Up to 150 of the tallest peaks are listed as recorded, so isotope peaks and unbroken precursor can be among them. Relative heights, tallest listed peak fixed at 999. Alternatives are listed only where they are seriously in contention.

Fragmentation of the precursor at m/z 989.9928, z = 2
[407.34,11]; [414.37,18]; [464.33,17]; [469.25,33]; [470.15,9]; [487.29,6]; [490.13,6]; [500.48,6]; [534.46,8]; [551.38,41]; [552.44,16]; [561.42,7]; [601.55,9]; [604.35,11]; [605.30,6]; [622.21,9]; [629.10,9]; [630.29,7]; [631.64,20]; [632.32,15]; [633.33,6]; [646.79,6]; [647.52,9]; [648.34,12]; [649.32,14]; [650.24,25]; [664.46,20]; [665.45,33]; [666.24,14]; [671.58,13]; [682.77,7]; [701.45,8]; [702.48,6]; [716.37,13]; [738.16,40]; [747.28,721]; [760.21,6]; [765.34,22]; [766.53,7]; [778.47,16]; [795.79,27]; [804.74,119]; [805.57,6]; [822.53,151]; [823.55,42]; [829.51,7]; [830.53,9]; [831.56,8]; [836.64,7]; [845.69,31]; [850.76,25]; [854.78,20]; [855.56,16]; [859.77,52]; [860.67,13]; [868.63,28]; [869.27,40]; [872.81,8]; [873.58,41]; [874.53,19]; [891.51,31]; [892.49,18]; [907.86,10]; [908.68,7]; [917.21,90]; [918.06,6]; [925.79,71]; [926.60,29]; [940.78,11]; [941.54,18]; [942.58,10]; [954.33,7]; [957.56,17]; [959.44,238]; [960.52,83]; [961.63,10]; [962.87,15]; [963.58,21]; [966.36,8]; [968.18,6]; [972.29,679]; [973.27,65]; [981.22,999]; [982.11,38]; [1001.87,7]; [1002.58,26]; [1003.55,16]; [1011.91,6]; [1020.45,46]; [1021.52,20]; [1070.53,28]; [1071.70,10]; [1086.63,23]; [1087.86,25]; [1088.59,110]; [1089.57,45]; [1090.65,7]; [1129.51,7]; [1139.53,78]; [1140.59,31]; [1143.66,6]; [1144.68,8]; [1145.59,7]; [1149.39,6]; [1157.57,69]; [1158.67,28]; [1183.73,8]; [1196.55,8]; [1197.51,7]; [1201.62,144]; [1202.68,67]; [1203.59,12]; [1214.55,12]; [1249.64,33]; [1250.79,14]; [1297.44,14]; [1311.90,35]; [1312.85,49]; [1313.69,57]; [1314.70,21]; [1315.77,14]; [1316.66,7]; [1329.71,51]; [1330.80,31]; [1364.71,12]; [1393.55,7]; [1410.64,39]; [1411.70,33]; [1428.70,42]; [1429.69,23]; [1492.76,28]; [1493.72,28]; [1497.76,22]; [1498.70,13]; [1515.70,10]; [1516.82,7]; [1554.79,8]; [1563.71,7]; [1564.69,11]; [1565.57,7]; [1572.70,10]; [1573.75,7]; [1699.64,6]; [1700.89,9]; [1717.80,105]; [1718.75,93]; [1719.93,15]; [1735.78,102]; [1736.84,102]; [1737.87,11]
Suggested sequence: ELEDYKLEHGTISGYPK
Probability: 0.99
PTMs: none
Chemical formula: C89H135N21O30
Theoretical neutral mass: 1977.9684 Da
Mass error: +1.4 ppm
Cleavages seen: 12 of 16
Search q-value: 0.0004
Residues the ladder does not order: E1-L2, S13-Y15, P16-K17
Fragment assignments: 551.38 [y(5)+], 664.46 [y(6)+], 765.34 [y(7)+], 822.53 [y(8)+], 959.44 [y(9)+], 1088.59 [y(10)+], 1201.62 [y(11)+], 1329.71 [y(12)+], 665.45 [y(12)++], 1492.76 [y(13)+], 747.28 [y(13)++], 804.74 [y(14)++], 1736.84 [y(15)+], 650.24 [b(5)+], 891.51 [b(7)+], 1020.45 [b(8)+], 1157.57 [b(9)+], 1428.70 [b(12)+], 1735.78 [b(15)+], 1070.53 [y(10)-H2O+], 469.25 [b(4)-H2O+], 1002.58 [b(8)-H2O+], 1139.53 [b(9)-H2O+], 1410.64 [b(12)-H2O+], 1497.76 [b(13)-H2O+], 1717.80 [b(15)-H2O+], 981.22 [precursor-H2O++], 470.15 [b(4)-H2O+ M+1], 552.44 [y(5)+ M+1], 766.53 [y(7)+ M+1], 823.55 [y(8)+ M+1], 892.49 [b(7)+ M+1], 960.52 [y(9)+ M+1], 1021.52 [b(8)+ M+1], 1071.70 [y(10)-H2O+ M+1], 1089.57 [y(10)+ M+1], 1158.67 [b(9)+ M+1], 1202.68 [y(11)+ M+1], 1330.80 [y(12)+ M+1], 1429.69 [b(12)+ M+1], 1493.72 [y(13)+ M+1], 1737.87 [y(15)+ M+1]

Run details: Derived from Magallana gigas. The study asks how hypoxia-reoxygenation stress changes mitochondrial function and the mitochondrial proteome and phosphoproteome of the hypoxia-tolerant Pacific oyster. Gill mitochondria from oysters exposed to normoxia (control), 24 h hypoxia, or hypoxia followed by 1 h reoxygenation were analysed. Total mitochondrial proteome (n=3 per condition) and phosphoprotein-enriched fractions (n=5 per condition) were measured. Conditions of this sample: material: gill mitochondria. Digestion enzyme: trypsin. The method of fragmentation was CID. MS2 resolution: low (0.5 m/z tolerance).